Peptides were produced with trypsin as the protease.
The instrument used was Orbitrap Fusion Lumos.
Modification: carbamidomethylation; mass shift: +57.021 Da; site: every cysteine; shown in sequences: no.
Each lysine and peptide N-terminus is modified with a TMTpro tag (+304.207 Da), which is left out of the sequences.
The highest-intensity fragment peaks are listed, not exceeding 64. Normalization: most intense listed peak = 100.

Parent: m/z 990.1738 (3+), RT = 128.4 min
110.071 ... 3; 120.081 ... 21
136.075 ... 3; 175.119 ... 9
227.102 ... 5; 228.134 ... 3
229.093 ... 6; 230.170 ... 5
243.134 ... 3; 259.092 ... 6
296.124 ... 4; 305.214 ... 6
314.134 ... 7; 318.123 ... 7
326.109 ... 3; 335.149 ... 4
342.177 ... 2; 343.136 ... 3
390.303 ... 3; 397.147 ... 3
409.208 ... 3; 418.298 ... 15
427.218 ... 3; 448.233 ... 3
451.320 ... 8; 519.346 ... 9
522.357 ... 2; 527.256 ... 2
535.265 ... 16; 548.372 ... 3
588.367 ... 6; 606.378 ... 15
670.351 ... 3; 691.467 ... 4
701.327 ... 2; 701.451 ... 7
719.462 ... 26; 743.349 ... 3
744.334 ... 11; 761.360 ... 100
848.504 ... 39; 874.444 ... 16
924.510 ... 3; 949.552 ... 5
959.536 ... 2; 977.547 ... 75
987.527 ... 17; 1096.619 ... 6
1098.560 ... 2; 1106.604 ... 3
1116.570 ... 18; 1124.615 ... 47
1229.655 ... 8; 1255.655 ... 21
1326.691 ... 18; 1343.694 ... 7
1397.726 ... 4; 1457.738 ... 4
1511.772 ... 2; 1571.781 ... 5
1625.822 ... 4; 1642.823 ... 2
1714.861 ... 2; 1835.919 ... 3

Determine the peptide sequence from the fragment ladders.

Precursor record: m/z 990.1738 | charge 3+ | neutral mass 2967.500 Da.

y series read C-terminus first; origin at water plus a proton (19.018):
y1 175.119: +156.101 = R
y2 335.149: +160.030 = C(+57.02)
y3 448.233: +113.084 = L/I
y4 535.265: +87.032 = S
y6 761.360: +226.095 = a gap, perhaps E + P
y7 874.444: +113.084 = L/I
y8 987.527: +113.083 = L/I
y9 1116.570: +129.043 = E
y10 1229.655: +113.085 = L/I
y11 1343.694: +114.039 = N
y12 1457.738: +114.044 = N
y13 1571.781: +114.043 = N
y14 1642.823: +71.042 = A
Between the last y ion and the whole peptide (MH+): 1325.68 = unidentified residues

Starting from a proton (1.007), the b series reads from the N-terminus:
b1 418.298: +417.291 = L/I with the terminal +304.21
b2 519.346: +101.048 = T
b3 606.378: +87.032 = S
b4 719.462: +113.084 = L/I
b5 848.504: +129.042 = E
b6 977.547: +129.043 = E
b7 1124.615: +147.068 = F
b8 1255.655: +131.040 = M
b9 1326.691: +71.036 = A
b10 1397.726: +71.035 = A
b11 1511.772: +114.046 = N
b12 1625.822: +114.050 = N

What the steps support is LTSLEEFMAANNNLELL<gap 226.095>SLCR; they leave the rest open. L stands for leucine or isoleucine, which have the same mass.

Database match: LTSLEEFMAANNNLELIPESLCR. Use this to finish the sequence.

PE weighs 226.095, for the gap of 226.095.
Calculated mass 2967.501 Da; observed 2967.500 Da.

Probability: 0.99
Peak identities: 175.12: y1, 335.15: y2, 448.23: y3, 535.27: y4, 761.36: y6, 874.44: y7, 987.53: y8, 1116.57: y9, 1229.66: y10, 1343.69: y11, 1457.74: y12, 1571.78: y13, 1642.82: y14, 418.30: b1, 519.35: b2, 606.38: b3, 719.46: b4, 848.50: b5, 977.55: b6, 1124.62: b7, 1255.66: b8, 1326.69: b9, 1397.73: b10, 1511.77: b11, 1625.82: b12, 318.12: y2-NH3, 743.35: y6-H2O, 744.33: y6-NH3, 1098.56: y9-H2O, 588.37: b3-H2O, 701.45: b4-H2O, 959.54: b6-H2O, 1106.60: b7-H2O, 1835.92: b14-NH3, 390.30: a1, 691.47: a4, 949.55: a6, 1096.62: a7, 227.10: internal PE, 228.13: internal NL, 229.09: internal NN, 243.13: internal LE, 259.09: internal EE, 296.12: internal PES-H2O, 314.13: internal PES, 342.18: internal NNL, 343.14: internal NNN, 427.22: internal IPES, 120.08: immonium F, 305.21: cleaved tag